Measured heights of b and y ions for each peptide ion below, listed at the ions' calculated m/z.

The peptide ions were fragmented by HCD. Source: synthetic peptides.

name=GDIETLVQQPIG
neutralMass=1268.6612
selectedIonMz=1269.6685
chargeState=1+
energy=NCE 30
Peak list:
189.1234(26)[y2] 286.1397(26)[b3] 286.1761(85)[y3]
414.2347(20)[y4] 415.1823(22)[b4] 516.2300(62)[b5]
542.2933(11)[y5] 629.3141(100)[b6] 728.3825(64)[b7]
856.4411(22)[b8] 984.4996(25)[b9]

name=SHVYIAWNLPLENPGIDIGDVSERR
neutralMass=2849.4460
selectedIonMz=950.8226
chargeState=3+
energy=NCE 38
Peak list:
175.1190(24)[y1] 225.0982(100)[b2] 323.6852(5)[y5^2+]
324.1666(62)[b3] 331.2201(4)[y2] 466.2514(7)[y8^2+]
487.2299(18)[b4] 600.3140(5)[b5] 646.3631(13)[y5]
657.3441(5)[y12^2+] 671.3511(5)[b6] 714.3655(4)[y13^2+]
818.4115(2)[y7] 857.4304(2)[b7] 883.9552(8)[y16^2+]
931.4955(11)[y8] 940.4973(4)[y17^2+] 971.4734(3)[b8]
997.5187(3)[y18^2+] 1046.5225(2)[y9] 1090.5583(3)[y19^2+]
1126.0769(7)[y20^2+] 1182.6189(2)[y21^2+] 1264.1506(2)[y22^2+]
1313.6808(4)[y12]

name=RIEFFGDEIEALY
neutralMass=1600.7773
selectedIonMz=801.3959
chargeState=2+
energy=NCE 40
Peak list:
182.0812(52)[y1] 270.1924(4)[b2] 295.1652(16)[y2]
375.7003(2)[b6^2+] 399.2350(17)[b3] 433.2138(2)[b7^2+]
497.7351(3)[b8^2+] 546.3035(16)[b4] 693.3719(15)[b5]
750.3933(10)[b6] 865.4203(59)[b7] 994.4629(100)[b8]
1107.5470(17)[b9] 1236.5895(30)[b10] 1307.6266(11)[b11]

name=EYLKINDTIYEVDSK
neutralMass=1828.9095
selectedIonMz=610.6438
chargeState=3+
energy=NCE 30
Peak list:
147.1128(4)[y1] 234.1448(24)[y2] 293.1132(16)[b2]
349.1718(13)[y3] 370.6767(10)[y6^2+] 448.2402(22)[y4]
489.2505(2)[b8^2+] 577.2828(26)[y5] 712.8670(2)[y12^2+]
740.3461(100)[y6] 769.4091(5)[y13^2+] 853.4302(18)[y7]
876.4462(4)[b7] 954.4778(3)[y8] 977.4938(7)[b8]
1069.5048(1)[y9] 1090.5779(3)[b9]

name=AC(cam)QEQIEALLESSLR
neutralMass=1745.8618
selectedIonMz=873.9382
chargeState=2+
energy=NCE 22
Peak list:
175.1190(7)[y1] 232.0750(19)[b2] 288.2030(3)[y2]
360.1336(16)[b3] 375.2350(12)[y3] 462.2671(31)[y4]
489.1762(24)[b4] 591.3097(43)[y5] 617.2348(25)[b5]
704.3937(55)[y6] 730.3188(46)[b6] 758.4043(36)[y13^2+]
817.4778(31)[y7] 838.4196(9)[y14^2+] 859.3615(19)[b7]
888.5149(46)[y8] 930.3986(22)[b8] 1017.5575(100)[y9]
1043.4827(36)[b9] 1130.6416(47)[y10] 1156.5667(21)[b10]
1258.7002(34)[y11] 1285.6093(14)[b11] 1372.6414(4)[b12]
1387.7427(29)[y12] 1459.6733(2)[b13] 1515.8013(16)[y13]

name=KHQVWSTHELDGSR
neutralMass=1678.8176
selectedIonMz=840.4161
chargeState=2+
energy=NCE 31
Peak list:
175.1190(5)[y1] 266.1612(28)[b2] 319.1725(59)[y3]
394.2197(17)[b3] 434.1994(5)[y4] 493.2881(13)[b4]
547.2834(11)[y5] 594.2756(2)[y10^2+] 676.3260(7)[y6]
679.3674(9)[b5] 707.8391(18)[y12^2+] 766.3995(3)[b6]
776.3686(100)[y13^2+] 813.3849(13)[y7] 867.4471(3)[b7]
914.4326(14)[y8] 1001.4647(41)[y9] 1004.5061(3)[b8]
1133.5487(2)[b9] 1187.5439(76)[y10] 1246.6327(3)[b10]
1286.6124(55)[y11] 1361.6597(18)[b11] 1414.6710(52)[y12]

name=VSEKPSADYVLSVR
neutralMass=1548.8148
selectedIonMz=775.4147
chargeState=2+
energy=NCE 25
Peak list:
175.1190(2)[y1] 187.1077(3)[b2] 316.1503(5)[b3]
361.2194(2)[y3] 426.2347(3)[y7^2+] 444.2453(12)[b4]
474.3035(2)[y4] 541.2980(2)[b5] 553.7957(3)[y10^2+]
617.8431(15)[y11^2+] 682.3644(6)[y12^2+] 699.3672(2)[b7]
725.8804(9)[y13^2+] 736.4352(7)[y6] 814.3941(4)[b8]
851.4622(3)[y7] 922.4993(2)[y8] 1009.5313(5)[y9]
1076.5259(1)[b10] 1106.5841(100)[y10] 1189.6100(1)[b11]
1234.6790(2)[y11]